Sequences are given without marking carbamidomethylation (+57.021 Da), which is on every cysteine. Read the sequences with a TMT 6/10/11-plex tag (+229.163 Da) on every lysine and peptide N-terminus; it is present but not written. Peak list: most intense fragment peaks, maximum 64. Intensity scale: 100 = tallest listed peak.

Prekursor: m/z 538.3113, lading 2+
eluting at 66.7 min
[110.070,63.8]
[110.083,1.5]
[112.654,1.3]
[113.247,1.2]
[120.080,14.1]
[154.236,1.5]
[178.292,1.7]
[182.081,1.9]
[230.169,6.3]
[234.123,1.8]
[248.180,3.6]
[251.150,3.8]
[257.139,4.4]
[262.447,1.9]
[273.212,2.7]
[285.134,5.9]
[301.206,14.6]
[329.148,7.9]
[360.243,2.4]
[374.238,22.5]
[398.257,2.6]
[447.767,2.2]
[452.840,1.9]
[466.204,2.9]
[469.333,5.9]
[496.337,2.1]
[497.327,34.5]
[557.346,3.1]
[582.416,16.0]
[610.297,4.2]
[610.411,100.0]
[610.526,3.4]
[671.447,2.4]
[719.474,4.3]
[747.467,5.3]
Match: APVLHFY
Confidence in the match: very high
Competing matches: nothing close
Monoisotopic mass: 1074.6065 Da
Mass error: +1.4 ppm
Backbone bonds with an ion: 6 of 6
Protein match: Phosphoribosylformylglycinamidine synthase (Pfas, Q5SUR0)
Protein's organism: Mus musculus
Observed mass: 1074.608 Da
Cleavage: one end was not made by the enzyme
Residues the ladder does not order: none
Fragment ions: H immonium at 110.070 | F immonium at 120.080 | y1 at 182.081 | intact tag at 230.169 | internal LH at 251.150 | internal HF-CO at 257.139 | a1 at 273.212 | internal HF at 285.134 | b1 at 301.206 | y2 at 329.148 | b5++ at 374.238 | b2 at 398.257 | b6++ at 447.767 | y3 at 466.204 | a3 at 469.333 | b3 at 497.327 | a4 at 582.416 | b4 at 610.411 | a5 at 719.474 | b5 at 747.467

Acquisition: Organisms in this study: Homo sapiens and Mus musculus. Recorded for this sample: method: TMT isobaric labelling, high pH reversed-phase fractionation, nanoLC-MS/MS DDA; fraction: fraction 3. Protease used: trypsin. Tandem mass spectra were obtained by HCD.